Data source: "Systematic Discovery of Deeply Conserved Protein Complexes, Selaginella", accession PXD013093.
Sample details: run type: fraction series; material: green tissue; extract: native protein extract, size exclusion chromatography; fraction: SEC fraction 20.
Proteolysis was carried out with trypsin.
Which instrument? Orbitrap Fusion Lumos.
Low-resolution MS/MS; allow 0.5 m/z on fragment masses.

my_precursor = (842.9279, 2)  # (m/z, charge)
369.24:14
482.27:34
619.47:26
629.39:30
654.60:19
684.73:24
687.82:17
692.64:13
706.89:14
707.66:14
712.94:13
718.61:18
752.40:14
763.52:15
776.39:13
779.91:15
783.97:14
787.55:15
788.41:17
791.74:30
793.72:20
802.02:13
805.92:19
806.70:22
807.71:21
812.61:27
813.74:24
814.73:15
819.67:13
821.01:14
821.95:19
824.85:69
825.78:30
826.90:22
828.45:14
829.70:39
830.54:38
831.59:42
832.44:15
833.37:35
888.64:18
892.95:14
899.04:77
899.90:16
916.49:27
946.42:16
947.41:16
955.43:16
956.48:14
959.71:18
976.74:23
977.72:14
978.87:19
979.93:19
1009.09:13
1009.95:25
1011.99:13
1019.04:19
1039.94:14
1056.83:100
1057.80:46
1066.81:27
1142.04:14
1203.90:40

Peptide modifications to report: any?
Yes, this peptide has cyclisation to pyroglutamate on the N-terminus.

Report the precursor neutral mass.
First m/z − 1.00728, then × 2: 1683.841 Da.

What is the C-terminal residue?
Arginine, R.

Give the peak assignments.
| m/z | ion |
|---|---|
| 1056.83 | y9 |
| 1057.80 | y9 13C |
| 831.59 | y7 |
| 1203.90 | y10 |
| 482.27 | b5 |
| 629.39 | b6 |
| 1066.81 | b10 |
| 619.47 | y5 |
| 718.61 | y6 |
| 959.71 | y8 |
| 832.44 | y7 13C |
| 787.55 | y14 2+ |
| 369.24 | b4 |

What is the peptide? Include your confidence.
(-17.03)-QGEALFPQLVWSNGR
Confidence: firm

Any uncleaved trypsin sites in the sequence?
None present.

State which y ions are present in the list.
y5, y6, y7, y8, y9, y10 and y14.